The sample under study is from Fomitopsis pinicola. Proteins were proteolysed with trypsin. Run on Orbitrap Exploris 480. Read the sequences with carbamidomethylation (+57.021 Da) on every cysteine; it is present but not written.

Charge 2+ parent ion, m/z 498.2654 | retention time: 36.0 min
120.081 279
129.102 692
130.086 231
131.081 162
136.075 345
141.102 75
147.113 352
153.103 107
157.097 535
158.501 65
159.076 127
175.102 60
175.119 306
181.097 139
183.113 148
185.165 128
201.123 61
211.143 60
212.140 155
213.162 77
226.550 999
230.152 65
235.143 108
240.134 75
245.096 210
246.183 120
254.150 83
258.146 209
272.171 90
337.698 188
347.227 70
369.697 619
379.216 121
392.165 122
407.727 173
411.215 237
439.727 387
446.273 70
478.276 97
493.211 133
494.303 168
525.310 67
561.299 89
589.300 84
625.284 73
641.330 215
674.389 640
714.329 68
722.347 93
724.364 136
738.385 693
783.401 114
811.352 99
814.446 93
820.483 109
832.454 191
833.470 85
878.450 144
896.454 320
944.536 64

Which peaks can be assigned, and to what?
y1 +K at 147.113, y2 +V at 246.183, y3 +T at 347.227, y4 +F at 494.303, y5 +M[+15.9949] at 641.330, y6 +P at 738.385, y6^2 at 369.697, y8 +GT at 896.454, b2 +VG at 157.097, b3 +T at 258.146, y1-17 at 130.086, y6-64 at 674.389, y6-64^2 at 337.698, y7-18^2 at 411.215, y8-64 at 832.454, y8-18 at 878.450, y8-18^2 at 439.727, b3-18 at 240.134, a2 at 129.102, a3 at 230.152, internal-GT-28 at 131.081, internal-GT at 159.076, internal-TV-18 at 183.113, internal-TV at 201.123, internal-PM[+15.9949] at 245.096, internal-PM[+15.9949]F at 392.165, internal-TPM[+15.9949]F at 493.211, imm. F at 120.081

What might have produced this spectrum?
1. VGTPM[+15.9949]FTVK | 99%

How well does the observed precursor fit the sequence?
The calculated m/z is 498.2652, so the error is +0.5 ppm.